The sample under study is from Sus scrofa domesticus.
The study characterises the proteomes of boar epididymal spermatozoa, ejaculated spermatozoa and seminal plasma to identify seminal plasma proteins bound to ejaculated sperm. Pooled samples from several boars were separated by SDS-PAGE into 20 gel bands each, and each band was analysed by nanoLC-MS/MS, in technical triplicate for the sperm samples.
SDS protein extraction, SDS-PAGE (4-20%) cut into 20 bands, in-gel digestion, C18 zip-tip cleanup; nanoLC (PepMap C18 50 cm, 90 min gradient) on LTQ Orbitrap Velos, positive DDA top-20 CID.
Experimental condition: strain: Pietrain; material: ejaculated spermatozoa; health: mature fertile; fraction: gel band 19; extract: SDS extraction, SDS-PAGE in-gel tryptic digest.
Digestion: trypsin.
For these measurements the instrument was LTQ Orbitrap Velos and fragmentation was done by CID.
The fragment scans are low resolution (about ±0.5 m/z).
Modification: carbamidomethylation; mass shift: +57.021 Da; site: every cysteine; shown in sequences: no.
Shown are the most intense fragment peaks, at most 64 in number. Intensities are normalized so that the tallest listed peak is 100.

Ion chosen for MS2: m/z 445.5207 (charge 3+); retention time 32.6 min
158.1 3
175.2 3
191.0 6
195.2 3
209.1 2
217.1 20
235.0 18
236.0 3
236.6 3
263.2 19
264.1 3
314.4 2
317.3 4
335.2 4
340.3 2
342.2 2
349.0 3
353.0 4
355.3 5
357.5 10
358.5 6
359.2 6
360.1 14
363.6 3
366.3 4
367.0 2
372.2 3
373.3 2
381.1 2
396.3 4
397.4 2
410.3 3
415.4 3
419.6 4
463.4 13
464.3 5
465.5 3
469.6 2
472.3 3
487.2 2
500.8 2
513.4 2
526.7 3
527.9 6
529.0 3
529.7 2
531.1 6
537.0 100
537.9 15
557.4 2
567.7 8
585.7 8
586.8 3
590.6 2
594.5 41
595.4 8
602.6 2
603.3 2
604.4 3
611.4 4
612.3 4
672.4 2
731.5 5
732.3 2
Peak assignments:
  175.2 y1 +R
  335.2 y2 +C
  472.3 y3 +H
  731.5 y5 +W(+15.99)G
  366.3 y5 2+
  463.4 y7 2+ +GH
  537.0 y8 2+ +F
  594.5 y9 2+ +D
  263.2 b2 +FD
  410.3 b3 +F
  604.4 b5 +GH
  235.0 a2
  732.3 y5 13C
Putative peptide: FDFGHW(+15.99)GHCR
Confidence in the match: 85%
Elemental formula: C60H75N19O15S; Calculated mass: 1333.5411 Da; Bonds covered: 7 of 9; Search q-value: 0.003; Observed mass: 1333.540 Da; Stretches of unproven order: G4-H5, W6-G7